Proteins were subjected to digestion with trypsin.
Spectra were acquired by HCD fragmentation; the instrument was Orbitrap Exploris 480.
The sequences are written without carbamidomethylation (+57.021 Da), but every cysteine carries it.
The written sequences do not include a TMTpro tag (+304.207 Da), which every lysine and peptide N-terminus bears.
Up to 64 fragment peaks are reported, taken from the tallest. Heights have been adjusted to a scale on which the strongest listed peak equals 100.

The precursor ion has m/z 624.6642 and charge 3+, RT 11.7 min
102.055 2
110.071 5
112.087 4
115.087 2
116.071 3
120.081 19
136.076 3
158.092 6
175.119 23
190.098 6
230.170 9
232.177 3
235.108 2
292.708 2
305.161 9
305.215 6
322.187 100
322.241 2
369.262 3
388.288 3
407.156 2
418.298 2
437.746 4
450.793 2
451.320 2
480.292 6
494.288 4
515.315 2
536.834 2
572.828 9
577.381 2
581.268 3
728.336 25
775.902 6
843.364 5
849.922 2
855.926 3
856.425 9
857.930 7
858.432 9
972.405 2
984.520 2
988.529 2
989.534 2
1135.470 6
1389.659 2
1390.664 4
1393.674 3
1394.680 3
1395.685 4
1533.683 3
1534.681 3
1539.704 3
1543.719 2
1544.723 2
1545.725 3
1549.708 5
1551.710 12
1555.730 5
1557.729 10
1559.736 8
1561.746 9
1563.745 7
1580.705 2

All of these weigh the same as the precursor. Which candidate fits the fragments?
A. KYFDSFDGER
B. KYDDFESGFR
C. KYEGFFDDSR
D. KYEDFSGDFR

D, which is KYEDFSGDFR. Matches (b and y ions) = 5 for A, 7 for B, 7 for C and 12 for D.

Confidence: high
Peak identities: 102.055 = imm. E, 112.087 = imm. R-NH3, 120.081 = imm. F, 136.076 = imm. Y, 158.092 = y1-NH3, 175.119 = y1, 235.108 = int. FS, 305.161 = y2-NH3, 305.215 = whole tag, 322.187 = y2, 369.262 = b1++, 407.156 = int. DFSG, 450.793 = b2++, 515.315 = b3++, 572.828 = b4++, 581.268 = y5, 728.336 = y6, 775.902 = b8++, 843.364 = y7, 972.405 = y8, 1135.470 = y9